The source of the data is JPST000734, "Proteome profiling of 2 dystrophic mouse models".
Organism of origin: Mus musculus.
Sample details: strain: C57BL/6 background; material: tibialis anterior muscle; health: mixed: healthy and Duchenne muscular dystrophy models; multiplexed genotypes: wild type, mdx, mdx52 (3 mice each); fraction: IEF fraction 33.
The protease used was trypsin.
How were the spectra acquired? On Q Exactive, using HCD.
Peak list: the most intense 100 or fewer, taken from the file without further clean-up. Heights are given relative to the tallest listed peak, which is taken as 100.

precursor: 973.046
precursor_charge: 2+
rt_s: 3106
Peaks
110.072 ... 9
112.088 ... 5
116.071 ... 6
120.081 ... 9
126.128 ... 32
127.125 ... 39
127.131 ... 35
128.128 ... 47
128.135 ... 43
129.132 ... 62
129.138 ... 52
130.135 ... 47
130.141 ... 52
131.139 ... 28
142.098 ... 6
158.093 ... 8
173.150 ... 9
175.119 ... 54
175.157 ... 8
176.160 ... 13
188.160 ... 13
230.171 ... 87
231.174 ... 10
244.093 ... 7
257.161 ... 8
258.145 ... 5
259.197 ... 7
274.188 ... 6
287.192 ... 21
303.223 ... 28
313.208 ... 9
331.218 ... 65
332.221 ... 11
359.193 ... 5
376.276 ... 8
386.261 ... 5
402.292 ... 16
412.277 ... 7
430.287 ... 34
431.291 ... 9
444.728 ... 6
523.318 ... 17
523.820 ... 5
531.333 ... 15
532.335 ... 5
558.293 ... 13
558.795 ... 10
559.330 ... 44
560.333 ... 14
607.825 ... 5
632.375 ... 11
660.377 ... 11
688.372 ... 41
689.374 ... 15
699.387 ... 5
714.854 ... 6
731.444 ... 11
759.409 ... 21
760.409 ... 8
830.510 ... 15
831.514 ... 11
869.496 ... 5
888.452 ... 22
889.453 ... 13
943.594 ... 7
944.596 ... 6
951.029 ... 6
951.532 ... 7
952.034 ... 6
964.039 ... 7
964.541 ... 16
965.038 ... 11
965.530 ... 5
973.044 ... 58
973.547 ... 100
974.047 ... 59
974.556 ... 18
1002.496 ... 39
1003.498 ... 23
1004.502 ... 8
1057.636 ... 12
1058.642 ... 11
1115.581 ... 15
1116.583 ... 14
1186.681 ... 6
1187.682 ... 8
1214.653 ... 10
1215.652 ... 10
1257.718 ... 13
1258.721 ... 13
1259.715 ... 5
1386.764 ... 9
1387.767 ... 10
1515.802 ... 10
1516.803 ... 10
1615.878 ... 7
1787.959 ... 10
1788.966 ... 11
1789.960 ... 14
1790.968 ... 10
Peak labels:
  175.12 y1
  274.19 y2
  632.38 y6
  731.44 y7
  830.51 y8
  943.59 y9
  1057.64 y10
  1186.68 y11
  1257.72 y12
  1386.76 y13
  331.22 b1
  430.29 b2
  559.33 b3
  688.37 b4
  759.41 b5
  888.45 b6
  1002.50 b7
  1115.58 b8
  1214.65 b9
  1515.80 b12
  158.09 y1-NH3
  257.16 y2-NH3
  412.28 b2-H2O
  303.22 a1
  402.29 a2
  660.38 a4
  964.04 p-H2O++
  964.54 p-NH3++
  973.04 p++
  244.09 internal-EN
  258.15 internal-TGV
  359.19 internal-VTTG
  112.09 imm(R-NH3)
  230.17 tag ion
  126.13 tag reporter
  127.13 tag reporter
  127.13 tag reporter
  128.13 tag reporter
  128.14 tag reporter
  129.13 tag reporter
  129.14 tag reporter
  130.14 tag reporter
  130.14 tag reporter
  131.14 tag reporter
  231.17 tag ion 13C
  332.22 b1 13C
  431.29 b2 13C
  560.33 b3 13C
  689.37 b4 13C
  760.41 b5 13C
  831.51 y8 13C
  889.45 b6 13C
  944.60 y9 13C
  965.04 p-NH3++ 13C
  973.55 p++ 13C
  974.05 p++ 13C2
  974.56 p++ 13C3
  1003.50 b7 13C
  1004.50 b7 13C2
  1058.64 y10 13C
  1116.58 b8 13C
  1215.65 b9 13C
  1258.72 y12 13C
  1259.72 y12 13C2
  1387.77 y13 13C
  1516.80 b12 13C
Plausible peptides: {"[TMT6plex]-TVEEAENIVVTTGVVR": "99%"}
PTMs: a TMT 6/10/11-plex tag on the N-terminus
Theoretical neutral mass: 1944.0731 Da
Bonds covered: 13 of 15
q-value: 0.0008
From protein: Gamma-synuclein (Sncg, Q9Z0F7)
Residues: 81-96
Protein's organism: Mus musculus
Order not shown by the fragments: G13-V14